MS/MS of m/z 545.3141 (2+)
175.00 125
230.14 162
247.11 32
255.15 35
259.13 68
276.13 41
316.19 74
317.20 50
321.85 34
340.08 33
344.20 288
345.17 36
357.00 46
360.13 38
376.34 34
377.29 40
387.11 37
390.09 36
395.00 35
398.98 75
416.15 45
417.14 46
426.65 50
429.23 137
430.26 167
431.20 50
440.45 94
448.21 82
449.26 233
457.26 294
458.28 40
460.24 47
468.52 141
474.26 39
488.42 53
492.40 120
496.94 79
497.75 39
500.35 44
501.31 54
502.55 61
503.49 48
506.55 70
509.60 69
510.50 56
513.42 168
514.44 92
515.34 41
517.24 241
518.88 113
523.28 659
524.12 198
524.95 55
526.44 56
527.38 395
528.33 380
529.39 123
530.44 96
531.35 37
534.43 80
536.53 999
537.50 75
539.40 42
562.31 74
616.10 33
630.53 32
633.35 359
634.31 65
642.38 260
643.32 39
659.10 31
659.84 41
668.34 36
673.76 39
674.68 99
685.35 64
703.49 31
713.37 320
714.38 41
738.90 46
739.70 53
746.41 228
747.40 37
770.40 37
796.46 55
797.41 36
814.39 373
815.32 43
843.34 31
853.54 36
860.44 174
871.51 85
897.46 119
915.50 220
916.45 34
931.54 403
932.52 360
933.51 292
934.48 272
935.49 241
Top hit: (+229.16)-NIANATTR - firm, 99%
Molecular formula: C42[13C]4H81N14[15N]O15
Theoretical neutral mass: 1088.6141 Da
Precursor mass error: -0.4 ppm
Matched intensity: 39%
Source protein: Hydroxyacyl-coenzyme A dehydrogenase, mitochondrial (Hadh, Q61425)
Location: 155-162
Protein's organism: Mus musculus
Observed mass: 1088.614 Da
Stretches of unproven order: none
Explained peaks: y(1) at 175.00, y(2)-NH3 at 259.13, y(2) at 276.13, a(1) at 316.19, b(1) at 344.20, y(3)-NH3 at 360.13, y(3) at 377.29, a(2) at 429.23, y(4)-H2O at 430.26, y(4) at 448.21, b(2) at 457.26, b(2) M+1 at 458.28, a(3) at 500.35, precursor-H2O++ at 536.53, y(5) at 562.31, y(6) at 633.35, y(6) M+1 at 634.31, b(4) at 642.38, b(4) M+1 at 643.32, b(5) at 713.37, b(5) M+1 at 714.38, y(7) at 746.41, y(7) M+1 at 747.40, b(6)-H2O at 796.46, b(6) at 814.39, b(6) M+1 at 815.32, b(7)-H2O at 897.46, b(7) at 915.50, b(7) M+1 at 916.45

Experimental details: The sample comes from Mus musculus. Peptides were produced with trypsin as the protease. Fragmentation was carried out by CID, with Orbitrap Fusion Lumos as the instrument. Fragments were measured at unit resolution, so match them within 0.5 m/z.